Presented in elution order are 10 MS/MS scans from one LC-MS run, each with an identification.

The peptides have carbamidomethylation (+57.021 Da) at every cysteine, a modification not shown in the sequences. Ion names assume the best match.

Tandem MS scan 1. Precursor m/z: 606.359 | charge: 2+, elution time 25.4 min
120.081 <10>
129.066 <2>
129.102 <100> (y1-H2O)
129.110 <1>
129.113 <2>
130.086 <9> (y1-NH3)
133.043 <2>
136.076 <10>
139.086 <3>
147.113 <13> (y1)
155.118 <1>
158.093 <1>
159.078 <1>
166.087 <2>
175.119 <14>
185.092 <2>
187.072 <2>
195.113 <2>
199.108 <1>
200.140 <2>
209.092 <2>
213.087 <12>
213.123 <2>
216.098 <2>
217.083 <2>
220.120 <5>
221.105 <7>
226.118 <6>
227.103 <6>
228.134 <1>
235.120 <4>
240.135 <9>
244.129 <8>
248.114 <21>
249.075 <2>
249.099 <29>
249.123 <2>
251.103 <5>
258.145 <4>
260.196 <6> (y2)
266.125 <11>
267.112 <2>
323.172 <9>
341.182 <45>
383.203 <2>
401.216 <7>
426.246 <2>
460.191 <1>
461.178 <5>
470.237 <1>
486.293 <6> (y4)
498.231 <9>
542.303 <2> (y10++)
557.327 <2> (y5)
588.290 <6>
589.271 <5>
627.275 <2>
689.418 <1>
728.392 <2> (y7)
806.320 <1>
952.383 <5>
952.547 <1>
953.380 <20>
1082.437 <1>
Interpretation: KKNLGNAPEIK, 0.90
Elemental formula: C53H94N16O16

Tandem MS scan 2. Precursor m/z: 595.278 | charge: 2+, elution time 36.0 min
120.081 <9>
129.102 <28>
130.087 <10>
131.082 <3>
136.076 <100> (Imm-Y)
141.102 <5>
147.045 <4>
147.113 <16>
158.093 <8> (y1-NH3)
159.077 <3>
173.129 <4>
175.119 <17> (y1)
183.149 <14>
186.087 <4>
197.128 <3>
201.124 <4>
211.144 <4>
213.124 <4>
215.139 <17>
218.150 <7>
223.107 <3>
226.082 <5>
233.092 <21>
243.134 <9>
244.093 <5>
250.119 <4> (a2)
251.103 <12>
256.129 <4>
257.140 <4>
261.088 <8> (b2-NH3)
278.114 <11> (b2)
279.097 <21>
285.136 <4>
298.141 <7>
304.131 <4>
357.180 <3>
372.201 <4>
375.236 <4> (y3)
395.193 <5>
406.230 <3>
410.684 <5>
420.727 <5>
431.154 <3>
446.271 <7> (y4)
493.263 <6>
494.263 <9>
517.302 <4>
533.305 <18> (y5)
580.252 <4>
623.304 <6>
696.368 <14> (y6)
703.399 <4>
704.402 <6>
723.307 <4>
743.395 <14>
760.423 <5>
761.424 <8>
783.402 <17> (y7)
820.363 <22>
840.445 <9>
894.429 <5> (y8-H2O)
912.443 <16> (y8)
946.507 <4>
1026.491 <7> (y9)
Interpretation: YNESYSASIR, 0.99
Elemental formula: C51H76N14O19
Probably co-isolated: LENAGPLSGTTK [z=2] - 147.113: y1, 243.134: b2, 357.180: b3, 406.230: y4, 493.263: y5, 703.399: y7, 760.423: y8

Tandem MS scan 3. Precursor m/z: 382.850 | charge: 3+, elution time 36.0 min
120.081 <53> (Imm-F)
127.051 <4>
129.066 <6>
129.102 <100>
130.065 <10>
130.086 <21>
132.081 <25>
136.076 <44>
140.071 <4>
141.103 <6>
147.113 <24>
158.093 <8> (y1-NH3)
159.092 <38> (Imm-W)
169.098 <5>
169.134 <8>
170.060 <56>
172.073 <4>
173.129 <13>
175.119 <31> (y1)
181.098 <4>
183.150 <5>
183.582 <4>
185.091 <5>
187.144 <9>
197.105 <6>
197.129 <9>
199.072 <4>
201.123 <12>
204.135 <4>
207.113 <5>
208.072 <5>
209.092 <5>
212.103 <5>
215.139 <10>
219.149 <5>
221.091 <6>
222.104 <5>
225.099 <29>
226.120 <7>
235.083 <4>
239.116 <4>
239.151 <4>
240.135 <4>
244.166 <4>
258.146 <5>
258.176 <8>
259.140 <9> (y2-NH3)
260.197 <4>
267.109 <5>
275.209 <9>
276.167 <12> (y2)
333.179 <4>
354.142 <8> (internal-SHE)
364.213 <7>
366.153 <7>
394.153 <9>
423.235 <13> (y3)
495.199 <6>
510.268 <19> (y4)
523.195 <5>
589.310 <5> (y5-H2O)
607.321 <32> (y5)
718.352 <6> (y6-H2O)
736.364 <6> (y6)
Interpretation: WSHEPSFTR, 0.99
Elemental formula: C52H71N15O15

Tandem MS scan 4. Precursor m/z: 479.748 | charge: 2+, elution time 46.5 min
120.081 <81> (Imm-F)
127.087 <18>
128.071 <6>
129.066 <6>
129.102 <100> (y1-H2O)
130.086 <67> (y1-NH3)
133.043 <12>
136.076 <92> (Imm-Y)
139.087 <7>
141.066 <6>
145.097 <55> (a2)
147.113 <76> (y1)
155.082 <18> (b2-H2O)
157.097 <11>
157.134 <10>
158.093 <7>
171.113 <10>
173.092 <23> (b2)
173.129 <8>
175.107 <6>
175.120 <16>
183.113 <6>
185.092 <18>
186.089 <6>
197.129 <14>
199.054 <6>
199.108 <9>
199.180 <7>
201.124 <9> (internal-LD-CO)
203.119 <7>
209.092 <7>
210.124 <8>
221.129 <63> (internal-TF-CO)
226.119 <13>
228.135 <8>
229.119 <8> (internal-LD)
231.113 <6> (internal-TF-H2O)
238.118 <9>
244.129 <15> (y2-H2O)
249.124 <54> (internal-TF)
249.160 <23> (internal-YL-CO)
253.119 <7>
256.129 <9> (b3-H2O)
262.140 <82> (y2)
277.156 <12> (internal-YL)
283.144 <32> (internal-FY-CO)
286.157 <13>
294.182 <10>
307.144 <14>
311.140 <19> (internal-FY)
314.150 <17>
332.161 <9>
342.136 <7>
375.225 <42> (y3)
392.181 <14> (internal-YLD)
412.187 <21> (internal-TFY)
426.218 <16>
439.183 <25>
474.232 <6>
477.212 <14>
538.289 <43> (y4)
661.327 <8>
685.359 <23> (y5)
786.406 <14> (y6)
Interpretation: ATTFYLDK, 0.99
Elemental formula: C45H67N9O14

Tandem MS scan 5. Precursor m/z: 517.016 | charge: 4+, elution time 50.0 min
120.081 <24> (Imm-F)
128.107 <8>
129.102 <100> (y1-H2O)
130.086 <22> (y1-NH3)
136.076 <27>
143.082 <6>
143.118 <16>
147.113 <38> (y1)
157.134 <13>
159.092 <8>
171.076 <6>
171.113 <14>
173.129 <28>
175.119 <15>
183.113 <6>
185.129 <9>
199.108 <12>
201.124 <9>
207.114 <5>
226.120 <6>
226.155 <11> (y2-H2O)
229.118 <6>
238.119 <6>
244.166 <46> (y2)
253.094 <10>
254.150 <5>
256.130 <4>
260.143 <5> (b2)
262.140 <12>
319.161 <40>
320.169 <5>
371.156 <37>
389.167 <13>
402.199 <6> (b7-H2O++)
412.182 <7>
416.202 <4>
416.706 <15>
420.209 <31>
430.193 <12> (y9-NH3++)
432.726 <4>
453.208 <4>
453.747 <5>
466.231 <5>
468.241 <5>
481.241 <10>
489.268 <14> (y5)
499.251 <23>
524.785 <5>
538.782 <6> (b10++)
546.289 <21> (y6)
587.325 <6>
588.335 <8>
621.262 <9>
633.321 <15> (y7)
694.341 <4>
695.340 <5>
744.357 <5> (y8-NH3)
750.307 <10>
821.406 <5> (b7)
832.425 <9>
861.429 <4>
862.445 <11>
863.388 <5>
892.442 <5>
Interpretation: MKNDKGFIAALDQSGGSTPK, 0.90
Elemental formula: C88H145N25O30S

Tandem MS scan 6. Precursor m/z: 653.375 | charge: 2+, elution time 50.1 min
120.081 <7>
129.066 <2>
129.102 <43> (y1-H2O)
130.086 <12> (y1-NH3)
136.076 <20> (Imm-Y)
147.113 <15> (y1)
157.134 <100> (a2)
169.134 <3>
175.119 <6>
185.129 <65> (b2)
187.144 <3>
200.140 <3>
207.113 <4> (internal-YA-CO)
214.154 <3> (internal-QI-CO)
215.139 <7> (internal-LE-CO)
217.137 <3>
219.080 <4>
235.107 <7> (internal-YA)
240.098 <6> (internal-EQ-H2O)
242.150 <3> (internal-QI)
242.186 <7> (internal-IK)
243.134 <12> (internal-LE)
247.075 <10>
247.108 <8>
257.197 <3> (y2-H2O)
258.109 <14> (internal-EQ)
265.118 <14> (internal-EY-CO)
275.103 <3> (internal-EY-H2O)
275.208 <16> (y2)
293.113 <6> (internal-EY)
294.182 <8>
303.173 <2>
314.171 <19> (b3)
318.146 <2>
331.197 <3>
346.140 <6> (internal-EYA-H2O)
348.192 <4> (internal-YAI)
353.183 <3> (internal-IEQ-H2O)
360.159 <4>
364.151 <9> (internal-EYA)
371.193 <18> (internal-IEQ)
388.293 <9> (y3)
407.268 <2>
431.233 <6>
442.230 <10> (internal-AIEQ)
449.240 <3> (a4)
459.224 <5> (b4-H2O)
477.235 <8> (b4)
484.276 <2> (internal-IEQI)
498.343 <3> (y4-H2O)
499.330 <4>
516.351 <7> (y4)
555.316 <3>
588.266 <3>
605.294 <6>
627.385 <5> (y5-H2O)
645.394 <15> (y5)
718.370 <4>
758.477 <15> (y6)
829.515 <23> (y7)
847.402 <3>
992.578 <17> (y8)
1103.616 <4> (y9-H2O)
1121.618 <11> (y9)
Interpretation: ALEYAIEQIKK, 0.99
Elemental formula: C60H100N14O18

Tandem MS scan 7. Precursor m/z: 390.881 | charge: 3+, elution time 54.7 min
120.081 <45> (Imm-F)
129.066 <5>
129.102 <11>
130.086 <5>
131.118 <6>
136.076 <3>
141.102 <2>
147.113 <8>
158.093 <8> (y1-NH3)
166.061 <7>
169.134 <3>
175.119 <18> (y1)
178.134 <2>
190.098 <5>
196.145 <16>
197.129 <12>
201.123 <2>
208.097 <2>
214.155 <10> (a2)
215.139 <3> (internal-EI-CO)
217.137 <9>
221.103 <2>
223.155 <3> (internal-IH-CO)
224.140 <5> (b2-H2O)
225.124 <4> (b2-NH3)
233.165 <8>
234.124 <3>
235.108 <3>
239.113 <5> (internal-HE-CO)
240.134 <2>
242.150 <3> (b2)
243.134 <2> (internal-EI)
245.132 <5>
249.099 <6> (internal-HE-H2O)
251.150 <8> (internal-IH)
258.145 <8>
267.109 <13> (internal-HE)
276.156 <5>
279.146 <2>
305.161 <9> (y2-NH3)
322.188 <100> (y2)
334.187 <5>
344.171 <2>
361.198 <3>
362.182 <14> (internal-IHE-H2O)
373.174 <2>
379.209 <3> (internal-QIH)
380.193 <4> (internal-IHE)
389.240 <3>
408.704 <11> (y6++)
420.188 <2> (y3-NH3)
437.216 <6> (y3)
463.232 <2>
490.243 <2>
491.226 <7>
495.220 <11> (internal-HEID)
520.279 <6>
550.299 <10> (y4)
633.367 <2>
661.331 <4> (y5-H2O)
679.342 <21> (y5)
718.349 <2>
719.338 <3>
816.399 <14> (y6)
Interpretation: IQIHEIDFR, 0.99
Elemental formula: C53H83N15O15

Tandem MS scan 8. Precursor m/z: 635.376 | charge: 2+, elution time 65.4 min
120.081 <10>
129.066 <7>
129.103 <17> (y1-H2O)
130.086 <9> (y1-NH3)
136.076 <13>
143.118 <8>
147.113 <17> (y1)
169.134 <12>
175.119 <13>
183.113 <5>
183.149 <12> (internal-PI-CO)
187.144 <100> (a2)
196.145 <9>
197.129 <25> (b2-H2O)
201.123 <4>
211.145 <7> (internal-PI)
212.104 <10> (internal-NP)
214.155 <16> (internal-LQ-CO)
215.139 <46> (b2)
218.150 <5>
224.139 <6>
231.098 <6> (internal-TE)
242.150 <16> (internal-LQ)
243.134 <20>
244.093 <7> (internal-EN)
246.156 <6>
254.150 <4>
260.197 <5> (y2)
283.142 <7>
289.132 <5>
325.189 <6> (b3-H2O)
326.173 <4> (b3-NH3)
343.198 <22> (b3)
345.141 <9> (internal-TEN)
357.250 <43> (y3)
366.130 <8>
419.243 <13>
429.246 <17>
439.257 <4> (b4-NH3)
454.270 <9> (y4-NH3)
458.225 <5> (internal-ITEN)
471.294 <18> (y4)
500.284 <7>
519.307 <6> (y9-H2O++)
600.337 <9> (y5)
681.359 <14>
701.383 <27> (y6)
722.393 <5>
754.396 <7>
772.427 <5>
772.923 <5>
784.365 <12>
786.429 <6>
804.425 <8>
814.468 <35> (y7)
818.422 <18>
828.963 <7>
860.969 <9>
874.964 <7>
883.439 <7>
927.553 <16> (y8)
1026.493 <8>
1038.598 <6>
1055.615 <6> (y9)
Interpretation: TLQIITENPIK, 0.99
Elemental formula: C57H100N14O18

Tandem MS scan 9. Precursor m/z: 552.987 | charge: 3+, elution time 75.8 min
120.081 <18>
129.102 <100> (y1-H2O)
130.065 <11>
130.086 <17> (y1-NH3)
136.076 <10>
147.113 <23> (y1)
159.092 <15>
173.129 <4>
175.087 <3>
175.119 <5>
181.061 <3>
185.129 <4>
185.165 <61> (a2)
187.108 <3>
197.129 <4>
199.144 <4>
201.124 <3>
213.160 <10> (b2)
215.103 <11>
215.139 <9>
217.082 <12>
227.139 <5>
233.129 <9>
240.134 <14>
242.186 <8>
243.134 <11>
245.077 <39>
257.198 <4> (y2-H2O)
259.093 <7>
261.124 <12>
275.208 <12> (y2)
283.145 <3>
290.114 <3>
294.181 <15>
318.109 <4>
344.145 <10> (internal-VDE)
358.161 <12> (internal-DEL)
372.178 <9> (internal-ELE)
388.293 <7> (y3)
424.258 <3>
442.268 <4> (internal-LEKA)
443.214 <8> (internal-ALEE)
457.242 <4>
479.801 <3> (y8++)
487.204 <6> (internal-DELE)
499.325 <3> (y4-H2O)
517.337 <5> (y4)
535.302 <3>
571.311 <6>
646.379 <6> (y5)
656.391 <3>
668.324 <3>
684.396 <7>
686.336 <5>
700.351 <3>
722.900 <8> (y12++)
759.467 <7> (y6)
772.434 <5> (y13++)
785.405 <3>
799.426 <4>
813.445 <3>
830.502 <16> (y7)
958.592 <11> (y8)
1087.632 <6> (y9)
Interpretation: IVDELEKALEELKK, 0.99
Elemental formula: C74H129N17O25

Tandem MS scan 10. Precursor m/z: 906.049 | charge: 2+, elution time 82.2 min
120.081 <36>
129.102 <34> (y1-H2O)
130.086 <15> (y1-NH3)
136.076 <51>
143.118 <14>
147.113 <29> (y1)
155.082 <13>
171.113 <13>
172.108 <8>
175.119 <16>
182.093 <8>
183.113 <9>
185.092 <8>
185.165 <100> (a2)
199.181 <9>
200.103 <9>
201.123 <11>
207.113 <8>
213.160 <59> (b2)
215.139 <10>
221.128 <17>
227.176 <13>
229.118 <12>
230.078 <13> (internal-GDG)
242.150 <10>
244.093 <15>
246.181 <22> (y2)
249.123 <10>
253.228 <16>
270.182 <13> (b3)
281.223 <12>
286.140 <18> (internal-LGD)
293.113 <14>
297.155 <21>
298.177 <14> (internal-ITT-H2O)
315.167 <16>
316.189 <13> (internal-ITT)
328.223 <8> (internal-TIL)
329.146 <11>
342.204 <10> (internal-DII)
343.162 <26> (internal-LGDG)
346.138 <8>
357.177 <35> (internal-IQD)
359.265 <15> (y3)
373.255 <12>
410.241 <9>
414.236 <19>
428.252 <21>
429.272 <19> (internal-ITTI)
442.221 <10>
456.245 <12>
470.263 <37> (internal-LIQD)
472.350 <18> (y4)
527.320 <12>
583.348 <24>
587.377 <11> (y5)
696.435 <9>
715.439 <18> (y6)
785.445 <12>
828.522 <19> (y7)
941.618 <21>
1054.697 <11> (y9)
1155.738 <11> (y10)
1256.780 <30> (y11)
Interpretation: VLGDGITTILIQDIIVK, 0.99
Elemental formula: C83H147N19O25

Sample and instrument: Taxonomy: Treponema denticola ATCC 35405. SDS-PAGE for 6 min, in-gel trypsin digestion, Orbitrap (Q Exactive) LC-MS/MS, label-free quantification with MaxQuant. Sample details: strain: ATCC 35405. The digest was prepared with trypsin. MS/MS on Q Exactive, fragmentation by HCD.